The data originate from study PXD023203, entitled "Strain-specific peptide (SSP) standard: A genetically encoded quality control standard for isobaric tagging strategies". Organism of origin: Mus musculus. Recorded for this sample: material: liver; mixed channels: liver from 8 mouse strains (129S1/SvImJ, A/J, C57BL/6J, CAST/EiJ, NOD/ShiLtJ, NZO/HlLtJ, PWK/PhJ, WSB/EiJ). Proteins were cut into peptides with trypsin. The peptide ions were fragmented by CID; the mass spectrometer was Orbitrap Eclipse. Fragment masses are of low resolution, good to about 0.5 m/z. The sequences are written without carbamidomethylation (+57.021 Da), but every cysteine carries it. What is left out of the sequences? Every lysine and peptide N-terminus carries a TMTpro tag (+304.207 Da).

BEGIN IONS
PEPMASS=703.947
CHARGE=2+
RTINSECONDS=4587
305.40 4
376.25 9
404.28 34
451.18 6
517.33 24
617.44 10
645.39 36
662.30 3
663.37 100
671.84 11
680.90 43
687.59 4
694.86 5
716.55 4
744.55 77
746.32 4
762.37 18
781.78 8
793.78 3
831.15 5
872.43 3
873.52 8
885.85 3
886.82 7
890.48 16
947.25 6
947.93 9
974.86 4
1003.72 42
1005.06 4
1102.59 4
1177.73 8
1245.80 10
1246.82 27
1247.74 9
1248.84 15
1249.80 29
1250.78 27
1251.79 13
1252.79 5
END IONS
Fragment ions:
ion	m/z
y(1)+ +K	451.18
y(3)+ +PS[Formyl]	663.37
y(4)+ +V	762.37
y(5)+ +Q	890.48
y(6)+ +I	1003.72
b(1)+ +V	404.28
b(2)+ +I	517.33
b(3)+ +Q	645.39
b(4)+ +V	744.55
y(5)-H2O+	872.43
y(5)-NH3+	873.52
a(1)+	376.25
a(3)+	617.44
a(4)+	716.55
prec-H2O++	694.86
Leading candidate: VIQVPS[Formyl]K, probable, 90%
Explained intensity: 60%
Backbone bonds with an ion: 5 of 6
Precursor neutral mass: 1405.879 Da
Order not fixed by the main ion series: P5-S6